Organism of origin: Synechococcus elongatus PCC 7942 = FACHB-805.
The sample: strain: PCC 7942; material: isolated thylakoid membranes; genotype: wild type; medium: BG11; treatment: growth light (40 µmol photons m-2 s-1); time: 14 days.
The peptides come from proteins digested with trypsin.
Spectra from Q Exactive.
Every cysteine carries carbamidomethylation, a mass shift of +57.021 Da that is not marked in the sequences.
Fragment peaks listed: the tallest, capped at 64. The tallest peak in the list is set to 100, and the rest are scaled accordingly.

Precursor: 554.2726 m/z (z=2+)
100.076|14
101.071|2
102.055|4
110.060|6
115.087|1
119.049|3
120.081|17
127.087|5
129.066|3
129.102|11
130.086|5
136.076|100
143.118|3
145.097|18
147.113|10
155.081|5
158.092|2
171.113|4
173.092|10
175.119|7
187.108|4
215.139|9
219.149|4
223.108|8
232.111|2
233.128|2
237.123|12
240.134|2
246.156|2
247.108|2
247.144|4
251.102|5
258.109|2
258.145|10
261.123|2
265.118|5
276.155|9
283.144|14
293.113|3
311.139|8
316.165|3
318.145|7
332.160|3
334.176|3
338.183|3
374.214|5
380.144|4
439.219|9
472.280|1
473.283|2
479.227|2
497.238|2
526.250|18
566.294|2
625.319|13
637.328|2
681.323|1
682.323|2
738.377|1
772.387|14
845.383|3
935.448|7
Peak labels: 147.113 (y1) | 276.155 (y2) | 439.219 (y3) | 526.250 (y4) | 625.319 (y5) | 772.387 (y6) | 935.448 (y7) | 173.092 (b2) | 129.102 (y1-H2O) | 130.086 (y1-NH3) | 258.145 (y2-H2O) | 155.081 (b2-H2O) | 318.145 (b3-H2O) | 145.097 (a2) | 187.108 (int. VS) | 219.149 (int. FV-CO) | 223.108 (int. SY-CO) | 237.123 (int. TY-CO) | 247.108 (int. TY-H2O) | 247.144 (int. FV) | 251.102 (int. SY) | 265.118 (int. TY) | 283.144 (int. YF-CO) | 293.113 (int. YE) | 311.139 (int. YF) | 316.165 (int. FVS-H2O) | 334.176 (int. FVS) | 380.144 (int. SYE) | 497.238 (int. YFVS) | 102.055 (imm. E) | 120.081 (imm. F) | 136.076 (imm. Y)
Putative IDs:
* ATYFVSYEK [99%]
Modified residues: none | Chemical formula: C53H74N10O16 | Monoisotopic mass: 1106.5284 Da | Error: +2.0 ppm | Cleavages seen: 7 of 8 | Observed mass: 1106.531 Da